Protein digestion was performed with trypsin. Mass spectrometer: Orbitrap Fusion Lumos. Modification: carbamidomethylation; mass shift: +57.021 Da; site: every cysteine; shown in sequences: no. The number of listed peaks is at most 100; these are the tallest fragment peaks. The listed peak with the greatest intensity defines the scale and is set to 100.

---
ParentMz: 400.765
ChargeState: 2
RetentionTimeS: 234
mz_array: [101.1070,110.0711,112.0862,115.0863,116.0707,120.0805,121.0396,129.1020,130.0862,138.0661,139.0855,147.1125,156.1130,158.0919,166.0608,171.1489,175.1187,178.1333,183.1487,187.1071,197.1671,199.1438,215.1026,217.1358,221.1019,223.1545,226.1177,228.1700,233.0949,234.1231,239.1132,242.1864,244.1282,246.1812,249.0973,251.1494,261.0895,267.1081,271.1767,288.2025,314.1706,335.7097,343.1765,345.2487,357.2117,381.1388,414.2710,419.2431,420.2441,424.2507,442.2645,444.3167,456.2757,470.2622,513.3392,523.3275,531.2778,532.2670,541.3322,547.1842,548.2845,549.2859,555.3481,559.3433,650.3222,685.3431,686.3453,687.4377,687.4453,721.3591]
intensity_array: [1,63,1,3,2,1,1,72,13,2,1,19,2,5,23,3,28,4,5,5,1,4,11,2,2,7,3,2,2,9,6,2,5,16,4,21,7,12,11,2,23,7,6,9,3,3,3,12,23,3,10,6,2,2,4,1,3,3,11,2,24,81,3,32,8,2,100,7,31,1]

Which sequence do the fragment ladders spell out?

Precursor m/z = 400.765, charge = 2+, neutral mass = 799.515 Da.

Here is the y series, read from the C-terminus and starting from water plus a proton (19.018):
y1 147.1125: +128.0947 = K
y2 246.1812: +99.0687 = V
y3 345.2487: +99.0675 = V
y4 444.3167: +99.0680 = V
y5 559.3433: +115.0266 = D
y6 687.4377: +128.0944 = K
Step from the final y ion to the whole peptide (MH+): 113.09 = L/I

Starting from a proton (1.007), the b series reads from the N-terminus:
b2 242.1864: +241.1791 = a gap consistent with K + L/I
b3 357.2117: +115.0253 = D
b4 456.2757: +99.0640 = V
b5 555.3481: +99.0724 = V
Taking water and the last b ion from MH+ leaves 227.16 = a gap consistent with K + V

Sequence matched: IKDVVVK (theoretical mass 799.517 Da). The mass differences alone cannot distinguish L from I.

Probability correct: 99%
Ions assigned: y(1)-H2O 129.1020; y(5) 559.3433; y(1) 147.1125; y(2) 246.1812; y(1)-NH3 130.0862; y(5)-H2O 541.3322; y(3) 345.2487; y(6)-NH3 2+ 335.7097; y(6) 687.4377; y(4) 444.3167; b(3) 357.2117; b(5) 555.3481; y(2)-H2O 228.1700; b(2) 242.1864; b(4) 456.2757; Imm-K 101.1070